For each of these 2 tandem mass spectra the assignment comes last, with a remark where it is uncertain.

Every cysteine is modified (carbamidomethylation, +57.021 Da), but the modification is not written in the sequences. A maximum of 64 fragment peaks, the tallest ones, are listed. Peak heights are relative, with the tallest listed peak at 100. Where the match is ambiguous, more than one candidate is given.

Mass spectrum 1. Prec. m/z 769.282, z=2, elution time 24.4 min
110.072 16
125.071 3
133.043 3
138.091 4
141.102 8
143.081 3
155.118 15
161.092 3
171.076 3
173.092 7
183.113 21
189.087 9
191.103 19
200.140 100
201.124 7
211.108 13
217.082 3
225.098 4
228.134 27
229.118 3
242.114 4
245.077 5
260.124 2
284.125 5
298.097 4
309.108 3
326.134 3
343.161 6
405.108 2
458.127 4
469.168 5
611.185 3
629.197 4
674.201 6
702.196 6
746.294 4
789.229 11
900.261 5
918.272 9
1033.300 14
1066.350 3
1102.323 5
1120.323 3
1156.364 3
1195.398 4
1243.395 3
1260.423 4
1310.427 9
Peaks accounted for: 191.10 y2 +TA; 746.29 y7; 1066.35 y9 +CC; 1195.40 y10 +E; 1310.43 y11 +D; 228.13 b2 +NL; 343.16 b3 +D; 1260.42 b10; 173.09 y2-H2O; 260.12 y3-H2O; 211.11 b2-NH3; 326.13 b3-NH3; 1243.40 b10-NH3; 200.14 a2; 161.09 int. ST-CO; 171.08 int. ST-H2O; 189.09 int. ST; 201.12 int. LD-CO; 217.08 int. SE; 225.10 int. HS; 229.12 int. LD; 245.08 int. DE; 298.10 int. CH; 405.11 int. DEC; 458.13 int. CCH; 469.17 int. HSED; 110.07 imm. H; 133.04 imm. C(cam)
Candidates, best first: {"NLDECCHSEDSTA": 0.99}
Share of listed intensity explained: 67%; Protein's organism: Equus caballus; Neutral mass: 1536.549 Da

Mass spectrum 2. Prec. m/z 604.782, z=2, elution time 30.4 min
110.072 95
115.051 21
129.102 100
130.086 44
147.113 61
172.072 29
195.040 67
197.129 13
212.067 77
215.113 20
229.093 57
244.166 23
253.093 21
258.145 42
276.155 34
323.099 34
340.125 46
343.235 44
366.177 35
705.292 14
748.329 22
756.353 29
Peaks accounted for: 147.11 y1 +K; 276.16 y2 +E; 756.35 y6; 212.07 b2 +NN[Ammonia-loss]; 340.13 b3 +Q; 705.29 b6 +IDH; 129.10 y1-H2O; 130.09 y1-NH3; 258.15 y2-H2O; 195.04 b2-NH3; 323.10 b3-NH3; 253.09 int. DH; 366.18 int. IDH; 110.07 imm. H
Candidates, best first: {"NN[Ammonia-loss]QIDHIDEK": 0.30, "N[Ammonia-loss]NQIDHIDEK": 0.25, "NNQ[Ammonia-loss]IDHIDEK": 0.15}
The site of the modification is ambiguous.
Neutral mass: 1207.549 Da

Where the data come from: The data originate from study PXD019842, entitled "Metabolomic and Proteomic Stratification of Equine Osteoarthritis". This sample is of Equus caballus origin. The sample was digested using trypsin. Which instrument? Q Exactive.